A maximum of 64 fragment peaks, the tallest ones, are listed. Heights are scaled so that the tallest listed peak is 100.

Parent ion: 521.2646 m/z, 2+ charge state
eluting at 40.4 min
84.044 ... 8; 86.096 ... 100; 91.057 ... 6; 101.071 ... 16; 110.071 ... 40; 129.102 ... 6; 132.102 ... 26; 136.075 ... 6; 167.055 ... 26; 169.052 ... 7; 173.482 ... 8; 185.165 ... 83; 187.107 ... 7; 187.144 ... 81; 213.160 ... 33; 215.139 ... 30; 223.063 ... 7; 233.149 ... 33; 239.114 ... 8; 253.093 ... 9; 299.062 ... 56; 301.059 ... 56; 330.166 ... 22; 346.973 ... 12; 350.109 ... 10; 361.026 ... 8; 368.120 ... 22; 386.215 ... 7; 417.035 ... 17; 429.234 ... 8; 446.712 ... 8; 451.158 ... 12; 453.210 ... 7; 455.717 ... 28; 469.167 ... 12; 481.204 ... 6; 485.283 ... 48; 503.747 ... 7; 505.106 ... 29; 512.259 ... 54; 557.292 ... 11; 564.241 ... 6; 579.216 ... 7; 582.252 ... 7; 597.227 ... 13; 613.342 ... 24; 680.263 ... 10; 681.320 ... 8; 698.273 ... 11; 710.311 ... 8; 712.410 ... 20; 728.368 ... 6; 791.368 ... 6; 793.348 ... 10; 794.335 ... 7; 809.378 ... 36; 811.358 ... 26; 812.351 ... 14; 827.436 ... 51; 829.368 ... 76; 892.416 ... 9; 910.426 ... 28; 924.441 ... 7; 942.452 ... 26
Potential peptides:
- VLDDHTQTL	0.99
PTMs: none; Calculated monoisotopic mass: 1040.5138 Da; Mass error: +0.8 ppm; Explained intensity: 53%; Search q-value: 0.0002
Peak assignments: 84.044 is Imm-Q-NH3, 86.096 is Imm-L/I, 101.071 is Imm-Q, 110.071 is Imm-H, 132.102 is y1, 185.165 is a2, 213.160 is b2, 215.139 is y2-H2O, 233.149 is y2, 239.114 is int. HT, 253.093 is int. DH, 368.120 is int. DDH, 446.712 is b8-H2O(2+), 455.717 is b8(2+), 469.167 is int. DDHT, 481.204 is int. LDDH, 512.259 is prec-H2O(2+), 681.320 is b6, 791.368 is b7-H2O, 809.378 is b7, 811.358 is y7-H2O, 829.368 is y7, 892.416 is b8-H2O, 910.426 is b8, 924.441 is y8-H2O, 942.452 is y8
Likely interfering peptide: TLDVQPNRV (2+, m/z 521.29): 330.166 is b3, 429.234 is b4, 485.283 is y4, 557.292 is b5, 613.342 is y5, 712.410 is y6, 827.436 is y7

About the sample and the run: The sample material stems from Homo sapiens. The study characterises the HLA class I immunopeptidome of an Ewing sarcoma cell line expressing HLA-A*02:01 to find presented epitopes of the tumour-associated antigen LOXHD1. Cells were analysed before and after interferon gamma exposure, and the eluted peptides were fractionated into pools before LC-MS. Experimental condition: run type: fraction series; strain: SK-N-MC expressing HLA-A*02:01; material: cells; health: Ewing sarcoma; treatment: interferon gamma; dose: 100 IU/mL; time: 24 h; extract: HLA class I peptides (bb7.2 immunoprecipitation); fraction: 3. Proteolytic digestion was not part of the sample preparation. Note that the data were acquired on Orbitrap Fusion with HCD fragmentation.